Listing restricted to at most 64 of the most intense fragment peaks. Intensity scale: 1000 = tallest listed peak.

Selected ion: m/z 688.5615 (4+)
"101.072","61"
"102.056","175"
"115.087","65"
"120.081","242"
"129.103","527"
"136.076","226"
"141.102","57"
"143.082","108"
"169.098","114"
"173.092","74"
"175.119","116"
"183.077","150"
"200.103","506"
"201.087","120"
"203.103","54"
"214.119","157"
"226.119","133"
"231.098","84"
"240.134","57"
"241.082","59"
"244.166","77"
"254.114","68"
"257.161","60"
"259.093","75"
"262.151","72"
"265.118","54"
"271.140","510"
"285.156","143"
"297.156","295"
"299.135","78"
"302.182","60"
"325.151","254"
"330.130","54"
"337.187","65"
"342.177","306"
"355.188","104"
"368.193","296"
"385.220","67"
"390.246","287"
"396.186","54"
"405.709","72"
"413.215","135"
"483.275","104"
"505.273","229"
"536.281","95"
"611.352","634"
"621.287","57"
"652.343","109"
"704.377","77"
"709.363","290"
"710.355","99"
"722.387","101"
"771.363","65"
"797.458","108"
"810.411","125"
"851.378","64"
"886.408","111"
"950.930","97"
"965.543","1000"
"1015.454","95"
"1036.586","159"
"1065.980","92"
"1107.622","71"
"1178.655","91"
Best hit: KAEEYTEETEEREESTTGFDKSR
Estimated confidence: firm
Competing matches: none close
Modified residues: none; Formula: C113H175N31O49; Intensity explained: 28%; Protein's organism: Homo sapiens; Order taken from the database: K1-Y5, T9-E10, E11-T16
What each peak is: 102.056: imm(E); 120.081: imm(F); 136.076: imm(Y); 169.098: y4+++; 175.119: y1; 262.151: y2; 330.130: internal AEE; 355.188: y6++; 390.246: y3; 405.709: y7++; 505.273: y4; 621.287: b5; 652.343: y5; 709.363: y6; 771.363: y13++; 810.411: y7; 851.378: b7; 886.408: y15++; 950.930: y16++; 1015.454: y17++; 1065.980: y18++

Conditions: The sample analysed here came from Homo sapiens. Sample conditions: material: peripheral blood mononuclear cells; treatment: inflammatory stimulation plus dexamethasone; extract: nuclear proteins; method: Q Exactive LC-MS/MS. The spectra were recorded with HCD fragmentation.